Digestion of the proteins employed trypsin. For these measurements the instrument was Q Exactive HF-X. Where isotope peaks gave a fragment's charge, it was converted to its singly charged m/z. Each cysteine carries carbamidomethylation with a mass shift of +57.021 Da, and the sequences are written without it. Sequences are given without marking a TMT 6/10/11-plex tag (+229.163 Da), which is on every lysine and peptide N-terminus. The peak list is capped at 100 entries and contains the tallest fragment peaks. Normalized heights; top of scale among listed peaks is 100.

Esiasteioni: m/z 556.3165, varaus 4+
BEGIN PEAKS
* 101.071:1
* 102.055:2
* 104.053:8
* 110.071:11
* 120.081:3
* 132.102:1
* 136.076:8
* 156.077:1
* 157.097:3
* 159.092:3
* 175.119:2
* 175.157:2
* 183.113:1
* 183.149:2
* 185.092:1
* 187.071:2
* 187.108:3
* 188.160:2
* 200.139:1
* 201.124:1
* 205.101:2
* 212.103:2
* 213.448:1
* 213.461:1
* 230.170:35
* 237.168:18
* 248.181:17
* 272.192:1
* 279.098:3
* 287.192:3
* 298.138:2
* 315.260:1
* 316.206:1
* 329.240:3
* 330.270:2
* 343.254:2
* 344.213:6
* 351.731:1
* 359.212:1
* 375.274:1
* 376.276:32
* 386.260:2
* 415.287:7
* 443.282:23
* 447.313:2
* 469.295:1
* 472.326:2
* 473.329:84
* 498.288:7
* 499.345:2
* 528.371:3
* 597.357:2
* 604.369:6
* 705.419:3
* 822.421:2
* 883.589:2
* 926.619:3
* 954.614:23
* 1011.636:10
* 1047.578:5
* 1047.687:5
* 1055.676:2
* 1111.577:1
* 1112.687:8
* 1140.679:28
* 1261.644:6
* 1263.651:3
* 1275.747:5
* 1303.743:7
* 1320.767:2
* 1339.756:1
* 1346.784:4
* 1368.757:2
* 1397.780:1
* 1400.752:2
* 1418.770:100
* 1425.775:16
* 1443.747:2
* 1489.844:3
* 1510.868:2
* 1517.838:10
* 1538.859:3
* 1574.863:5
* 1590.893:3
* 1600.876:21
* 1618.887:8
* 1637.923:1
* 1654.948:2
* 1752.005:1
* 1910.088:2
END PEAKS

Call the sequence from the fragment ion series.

Neutral precursor mass: 2221.237 Da, from m/z 556.3165 at charge 4+.

For the y series, read from the C-terminus and start from water plus a proton (19.018):
y1 376.276: +357.258 = K(+229.16)
y2 473.329: +97.053 = P
y3 604.369: +131.040 = M
y4 705.419: +101.050 = T
Difference between MH+ and the last y ion: 1516.83 = a gap (residues unknown)

b series | from N-terminus | start H+ (1.007):
b1 287.192: +286.185 = G with the terminal +229.16
b3 498.288: +211.096 = possibly N + P (order not shown)
b4 597.357: +99.069 = V
b5 954.614: +357.257 = K(+229.16)
b6 1011.636: +57.022 = G
b7 1140.679: +129.043 = E
b8 1303.743: +163.064 = Y
b9 1418.770: +115.027 = D
b10 1517.838: +99.068 = V
b11 1618.887: +101.049 = T
From the final b ion to the full peptide (MH+, water subtracted): 585.35 = a gap (residues unknown)

Reading, N- to C-terminus: G<gap 211.096>VKGEYDVTMPK (unresolved stretches are given as masses).

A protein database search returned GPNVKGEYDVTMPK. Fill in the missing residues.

211.096 Da is PN, whose residues add up to 211.096.
The whole peptide comes to 2221.239 Da, against 2221.237 measured.

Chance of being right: 99%
Ions assigned:
m/z 376.276: y1
m/z 473.329: y2
m/z 237.168: y2++
m/z 604.369: y3
m/z 705.419: y4
m/z 287.192: b1
m/z 498.288: b3
m/z 597.357: b4
m/z 954.614: b5
m/z 1011.636: b6
m/z 1140.679: b7
m/z 1303.743: b8
m/z 1418.770: b9
m/z 1517.838: b10
m/z 1618.887: b11
m/z 469.295: b5-NH3++
m/z 1400.752: b9-H2O
m/z 1600.876: b11-H2O
m/z 926.619: a5
m/z 1112.687: a7
m/z 1275.747: a8
m/z 1489.844: a10
m/z 1590.893: a11
m/z 183.113: VT-H2O internal
m/z 187.071: GE internal
m/z 201.124: VT internal
m/z 212.103: PN internal
m/z 279.098: YD internal
m/z 415.287: KG internal
m/z 102.055: immonium E
m/z 104.053: immonium M
m/z 136.076: immonium Y
m/z 230.170: tag ion